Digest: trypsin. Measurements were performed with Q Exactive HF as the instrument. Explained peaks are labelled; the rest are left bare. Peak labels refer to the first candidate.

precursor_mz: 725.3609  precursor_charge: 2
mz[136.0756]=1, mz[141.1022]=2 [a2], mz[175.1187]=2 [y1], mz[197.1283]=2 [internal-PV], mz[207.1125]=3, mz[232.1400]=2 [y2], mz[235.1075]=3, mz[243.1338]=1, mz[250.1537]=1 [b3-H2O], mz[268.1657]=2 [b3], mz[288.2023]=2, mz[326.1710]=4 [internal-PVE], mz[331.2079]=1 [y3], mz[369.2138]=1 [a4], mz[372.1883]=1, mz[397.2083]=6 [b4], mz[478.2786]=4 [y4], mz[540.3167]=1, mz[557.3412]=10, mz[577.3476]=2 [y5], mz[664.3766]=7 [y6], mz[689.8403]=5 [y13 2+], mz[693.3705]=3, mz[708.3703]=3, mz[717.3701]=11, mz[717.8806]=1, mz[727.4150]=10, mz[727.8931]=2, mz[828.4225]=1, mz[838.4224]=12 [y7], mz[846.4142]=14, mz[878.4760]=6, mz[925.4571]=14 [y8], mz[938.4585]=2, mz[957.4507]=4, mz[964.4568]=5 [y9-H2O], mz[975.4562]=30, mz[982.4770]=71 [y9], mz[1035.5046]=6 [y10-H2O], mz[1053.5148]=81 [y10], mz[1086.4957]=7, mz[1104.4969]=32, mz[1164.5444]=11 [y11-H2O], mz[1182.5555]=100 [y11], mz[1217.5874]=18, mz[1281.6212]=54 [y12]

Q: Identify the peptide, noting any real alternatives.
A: APVEAGSC[+71.0371]SVFVGR (high)

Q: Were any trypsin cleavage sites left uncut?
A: Count: 0.

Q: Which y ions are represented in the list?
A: y1, y2, y3, y4, y5, y6, y7, y8, y9, y10, y11, y12 and y13.

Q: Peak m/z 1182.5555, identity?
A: The peak at m/z 1182.5555 comes from y11, that is, the last 11 residues (EAGSCSVFVGR), charge 1+.

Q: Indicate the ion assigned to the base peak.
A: That's y11 at m/z 1182.5555, in other words the last 11 residues (EAGSCSVFVGR), charge 1+.